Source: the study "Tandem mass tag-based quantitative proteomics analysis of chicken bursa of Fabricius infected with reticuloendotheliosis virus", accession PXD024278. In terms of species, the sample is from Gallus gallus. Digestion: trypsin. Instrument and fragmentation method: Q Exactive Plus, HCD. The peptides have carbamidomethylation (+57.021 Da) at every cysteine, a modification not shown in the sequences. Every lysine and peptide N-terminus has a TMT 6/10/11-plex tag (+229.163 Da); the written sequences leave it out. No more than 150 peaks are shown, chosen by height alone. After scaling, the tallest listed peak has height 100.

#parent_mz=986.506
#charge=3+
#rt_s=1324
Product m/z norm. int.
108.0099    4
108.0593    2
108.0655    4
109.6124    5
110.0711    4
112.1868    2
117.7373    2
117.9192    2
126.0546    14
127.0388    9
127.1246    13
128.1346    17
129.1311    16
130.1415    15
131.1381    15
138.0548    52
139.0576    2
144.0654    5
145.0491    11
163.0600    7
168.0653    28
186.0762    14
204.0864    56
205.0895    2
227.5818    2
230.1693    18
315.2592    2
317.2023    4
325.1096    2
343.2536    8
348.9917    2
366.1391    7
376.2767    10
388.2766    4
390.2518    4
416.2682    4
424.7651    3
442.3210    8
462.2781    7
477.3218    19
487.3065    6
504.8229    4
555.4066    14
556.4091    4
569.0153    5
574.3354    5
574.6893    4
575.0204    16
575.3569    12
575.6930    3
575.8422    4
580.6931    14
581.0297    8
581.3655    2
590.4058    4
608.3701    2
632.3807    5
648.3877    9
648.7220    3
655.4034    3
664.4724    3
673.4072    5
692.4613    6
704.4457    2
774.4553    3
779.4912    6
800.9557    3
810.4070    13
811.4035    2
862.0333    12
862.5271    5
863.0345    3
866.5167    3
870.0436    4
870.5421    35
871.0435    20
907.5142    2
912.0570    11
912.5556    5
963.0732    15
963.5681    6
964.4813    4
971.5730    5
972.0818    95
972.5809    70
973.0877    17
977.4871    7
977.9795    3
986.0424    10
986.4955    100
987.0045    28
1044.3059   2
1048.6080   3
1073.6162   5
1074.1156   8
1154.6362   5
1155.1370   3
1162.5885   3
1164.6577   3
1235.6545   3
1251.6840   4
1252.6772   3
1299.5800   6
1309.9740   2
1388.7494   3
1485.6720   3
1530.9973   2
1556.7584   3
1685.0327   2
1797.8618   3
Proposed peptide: IVLHSSGLN(+1216.42)ITK isolated at M+1 (probable, 90%)
Modified residues: an N-glycan of composition HexNAc2Hex5 on N9
Intensity explained: 61%
Backbone bonds with an ion: 11 of 11
Protein match: Leucyl-cystinyl aminopeptidase (LNPEP, A0A8V0YL83)
Order not shown by the fragments: none
Peak annotations:
m/z 972.0818: Y1++
m/z 972.5809: Y1++ M+1
m/z 204.0864: HexNAc oxonium
m/z 138.0548: HexNAc fragment oxonium
m/z 870.5421: Y0++
m/z 168.0653: HexNAc-2H2O oxonium
m/z 871.0435: Y0++ M+1
m/z 477.3218: y_2
m/z 230.1693: whole tag
m/z 128.1346: tag reporter
m/z 973.0877: Y1++ M+2
m/z 129.1311: tag reporter
m/z 131.1381: tag reporter
m/z 130.1415: tag reporter
m/z 186.0762: HexNAc-H2O oxonium
m/z 555.4066: b_3
m/z 580.6931: Y0+++
m/z 127.1246: tag reporter
m/z 376.2767: y_1
m/z 648.3877: Y1+++
m/z 1074.1156: Y2++ M+1
m/z 442.3210: b_2
m/z 581.0297: Y0+++ M+1
m/z 343.2536: b_1
m/z 462.2781: b_7++
m/z 366.1391: HexHexNAc oxonium
m/z 692.4613: b_4
m/z 779.4912: b_5
m/z 1073.6162: Y2++
m/z 144.0654: HexNAc fragment oxonium
m/z 1154.6362: Y3++
m/z 632.3807: b_10++
m/z 556.4091: b_3 M+1
m/z 390.2518: b_5++
m/z 575.8422: b_9++
m/z 590.4058: y_3
m/z 110.0711: Imm-H
m/z 1235.6545: Y4++
m/z 648.7220: Y1+++ M+1
m/z 1155.1370: Y3++ M+1
m/z 1048.6080: y_8
m/z 664.4724: a_4
m/z 424.7651: b_6-H2O++
m/z 866.5167: b_6
m/z 139.0576: HexNAc fragment oxonium M+1
m/z 704.4457: y_4
m/z 581.3655: Y0+++ M+2
m/z 315.2592: a_1
m/z 205.0895: HexNAc oxonium M+1